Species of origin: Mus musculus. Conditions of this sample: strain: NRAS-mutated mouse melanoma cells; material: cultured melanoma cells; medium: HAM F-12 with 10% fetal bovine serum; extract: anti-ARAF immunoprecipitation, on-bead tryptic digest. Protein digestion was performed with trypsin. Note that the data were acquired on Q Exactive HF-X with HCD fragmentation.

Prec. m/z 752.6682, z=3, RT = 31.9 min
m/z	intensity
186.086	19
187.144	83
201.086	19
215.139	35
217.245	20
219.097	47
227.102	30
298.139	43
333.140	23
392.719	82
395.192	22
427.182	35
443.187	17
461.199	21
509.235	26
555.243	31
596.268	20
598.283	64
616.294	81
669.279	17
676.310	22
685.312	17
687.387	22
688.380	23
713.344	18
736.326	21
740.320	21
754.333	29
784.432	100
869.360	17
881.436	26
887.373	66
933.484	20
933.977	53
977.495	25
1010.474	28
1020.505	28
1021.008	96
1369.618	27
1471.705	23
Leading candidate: ETKAADPPAENSSAPEAEQGGAE (prob. 0.90)
Elemental formula: C91H142N26O41
Error: +0.1 ppm
Matched intensity: 49%
Backbone bonds with an ion: 8 of 22
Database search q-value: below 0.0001
Source protein: Y-box-binding protein 1 (Ybx1, P62960)
Protein positions: 300-322
Peaks accounted for:
y2	219.097
y4	333.140
y5	461.199
y9	887.373
b6	616.294
b7	713.344
b9	881.436
b10	1010.474
b14	1369.618
b14^2	685.312
y2-H2O	201.086
y5-H2O	443.187
y9-H2O	869.360
b6-H2O	598.283
b14-H2O^2	676.310
GGA internal	186.086
PAE internal	298.139
PPAE internal	395.192
PEAE internal	427.182
PPAEN internal	509.235
PEAEQ internal	555.243
PPAENS internal	596.268